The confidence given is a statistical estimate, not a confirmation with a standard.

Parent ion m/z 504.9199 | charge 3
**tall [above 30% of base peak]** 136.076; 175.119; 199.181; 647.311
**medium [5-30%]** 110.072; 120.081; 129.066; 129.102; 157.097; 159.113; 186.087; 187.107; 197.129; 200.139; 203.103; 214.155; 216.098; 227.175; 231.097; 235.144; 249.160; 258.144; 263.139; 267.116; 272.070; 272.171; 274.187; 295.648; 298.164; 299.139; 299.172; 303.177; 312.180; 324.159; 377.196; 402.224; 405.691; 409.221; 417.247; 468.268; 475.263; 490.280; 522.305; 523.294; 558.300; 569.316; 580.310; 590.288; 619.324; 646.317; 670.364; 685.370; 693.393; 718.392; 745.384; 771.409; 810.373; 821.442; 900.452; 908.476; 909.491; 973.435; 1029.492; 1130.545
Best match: QLANLYYGDGKDR, confident, 99%
Modifications: none; Molecular formula: C66H101N19O22; Theoretical neutral mass: 1511.7369 Da; Error: +0.7 ppm; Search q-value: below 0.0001; Organism: Myxococcus xanthus; Precursor neutral mass: 1511.738 Da; Order not shown by the fragments: Q1-L5, G10-D12
Peaks accounted for:
imm Y 136.08
y1 175.12
a2 214.16
y5(2+) 295.65
internal LAN 299.17
y6(2+) 324.16
y7(2+) 405.69
b4-18 409.22
y4 475.26
b5-18 522.31
y5 590.29
y6 647.31
b6-18 685.37
y7 810.37
y8 973.44
Apparently also in the isolation window: ILGVTEETTTGVHR, charge 3, m/z 504.94; its peaks: b2 227.18, y2 312.18, y4 468.27, y5 569.32, y6 670.36, y7 771.41, y8 900.45, y9 1029.49, y10 1130.55

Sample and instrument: Sample: Myxococcus xanthus DK 1622. Recorded for this sample: strain: DK1622 derivative. Digestion protease: trypsin. MS used: Q Exactive.